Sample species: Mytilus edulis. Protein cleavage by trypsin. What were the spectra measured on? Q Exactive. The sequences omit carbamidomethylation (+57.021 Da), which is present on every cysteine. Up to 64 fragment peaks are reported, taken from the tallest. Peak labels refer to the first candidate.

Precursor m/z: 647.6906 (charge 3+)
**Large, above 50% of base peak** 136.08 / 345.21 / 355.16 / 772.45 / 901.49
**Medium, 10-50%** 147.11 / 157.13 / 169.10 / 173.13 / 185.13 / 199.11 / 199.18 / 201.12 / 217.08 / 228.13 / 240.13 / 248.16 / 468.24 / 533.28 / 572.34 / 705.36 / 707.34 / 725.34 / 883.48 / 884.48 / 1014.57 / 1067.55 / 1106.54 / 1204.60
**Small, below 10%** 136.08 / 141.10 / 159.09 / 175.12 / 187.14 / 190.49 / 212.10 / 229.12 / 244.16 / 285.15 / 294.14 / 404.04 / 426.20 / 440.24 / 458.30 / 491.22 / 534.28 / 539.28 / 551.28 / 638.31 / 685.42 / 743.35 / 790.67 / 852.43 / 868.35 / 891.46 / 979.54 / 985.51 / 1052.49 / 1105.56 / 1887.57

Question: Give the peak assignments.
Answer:
y1 +K 147.11
y2 +T 248.16
y3 +P 345.21
y4 +L 458.30
y5 +N 572.34
y6 +L 685.42
y7 +S 772.45
y8 +E 901.49
y9 +L 1014.57
b2 +LA 185.13
b6 539.28
y8-18 883.48
y8-17 884.48
a2 157.13
internal-AP-28 141.10
internal-AP 169.10
internal-SL-28 173.13
internal-PT 199.11
internal-SL 201.12
internal-ES 217.08
internal-LN 228.13
internal-DL 229.12
internal-APA 240.13
internal-PAAD 355.16
internal-PAADL 468.24

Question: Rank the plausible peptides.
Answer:
#1 LAPAADLTSSLESLNLPTK: 99%

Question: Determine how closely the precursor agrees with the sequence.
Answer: Calculated m/z 647.6895 implies an error of +1.7 ppm.

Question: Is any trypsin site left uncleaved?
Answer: Zero.

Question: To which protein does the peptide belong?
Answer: SENP8 (MEDL_41969, A0A8S3TF43), residues 68 to 86.

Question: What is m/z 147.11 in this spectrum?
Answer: Identity of m/z 147.11: y1 - the last residue (K), charge 1+.